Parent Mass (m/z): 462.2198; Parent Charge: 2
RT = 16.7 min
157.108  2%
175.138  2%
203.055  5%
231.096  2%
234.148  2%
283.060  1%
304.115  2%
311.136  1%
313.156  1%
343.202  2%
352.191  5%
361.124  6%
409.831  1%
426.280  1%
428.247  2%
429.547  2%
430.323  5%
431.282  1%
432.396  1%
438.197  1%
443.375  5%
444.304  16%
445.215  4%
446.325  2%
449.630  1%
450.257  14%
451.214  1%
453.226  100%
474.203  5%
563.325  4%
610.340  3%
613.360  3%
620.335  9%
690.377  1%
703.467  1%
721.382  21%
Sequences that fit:
  SDTGIN(+0.98)TSK: 95%
PTMs: deamidation on N6
Elemental formula: C36H62N10O18
Monoisotopic mass: 922.4244 Da
Error: +0.7 ppm
Explained intensity: 65%
Cleavages seen: 5 of 8
Measured neutral mass: 922.425 Da
Peak labels: y2 at 234.148, y5 at 563.325, y6 at 620.335, y7 at 721.382, b3 at 304.115, b4 at 361.124, b5 at 474.203, y7-H2O++ at 352.191, prec-H2O++ at 453.226

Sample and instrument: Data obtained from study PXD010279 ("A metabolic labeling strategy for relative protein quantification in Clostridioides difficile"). Sample organism: Clostridioides difficile 630. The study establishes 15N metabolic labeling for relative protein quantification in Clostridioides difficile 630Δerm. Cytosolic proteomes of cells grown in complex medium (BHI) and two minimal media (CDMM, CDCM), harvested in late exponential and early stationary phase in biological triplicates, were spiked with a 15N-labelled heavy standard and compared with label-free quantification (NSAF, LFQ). Enzymatic digestion was performed using trypsin. The instrument was LTQ Orbitrap Velos, and the fragmentation method was CID.